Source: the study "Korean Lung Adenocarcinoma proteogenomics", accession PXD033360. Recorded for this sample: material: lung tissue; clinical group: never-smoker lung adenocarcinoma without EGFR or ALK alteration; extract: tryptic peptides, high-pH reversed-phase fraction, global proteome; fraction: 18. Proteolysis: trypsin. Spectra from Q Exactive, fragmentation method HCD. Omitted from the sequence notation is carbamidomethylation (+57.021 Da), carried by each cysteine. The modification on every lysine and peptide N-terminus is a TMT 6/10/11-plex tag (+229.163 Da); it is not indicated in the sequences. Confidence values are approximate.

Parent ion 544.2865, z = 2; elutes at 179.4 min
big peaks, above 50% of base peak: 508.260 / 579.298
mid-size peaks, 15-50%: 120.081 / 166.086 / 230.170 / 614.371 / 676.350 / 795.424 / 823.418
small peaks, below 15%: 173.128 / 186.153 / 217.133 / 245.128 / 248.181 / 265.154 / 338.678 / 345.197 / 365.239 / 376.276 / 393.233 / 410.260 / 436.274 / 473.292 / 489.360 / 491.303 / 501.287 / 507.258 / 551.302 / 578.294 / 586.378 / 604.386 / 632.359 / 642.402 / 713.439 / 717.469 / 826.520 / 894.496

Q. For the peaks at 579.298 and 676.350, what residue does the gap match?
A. Here the gap is 97.052, a match for proline (P) with its residue mass of 97.053.

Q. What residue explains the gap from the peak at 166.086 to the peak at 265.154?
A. Gap 99.068: valine (V), residue mass 99.068.

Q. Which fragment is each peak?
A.
166.09 → y(1)
265.15 → y(2)
393.23 → b(1)
508.26 → b(2)
579.30 → b(3)
676.35 → b(4)
823.42 → b(5)
365.24 → a(1)
551.30 → a(3)
795.42 → a(5)
217.13 → internal PF-CO
245.13 → internal PF
120.08 → imm. F
230.17 → tag ion

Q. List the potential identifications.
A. YDAPFVF, near certain, 99%

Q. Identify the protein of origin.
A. Protein-glutamine gamma-glutamyltransferase 2 (TGM2, P21980), residues 388 to 394.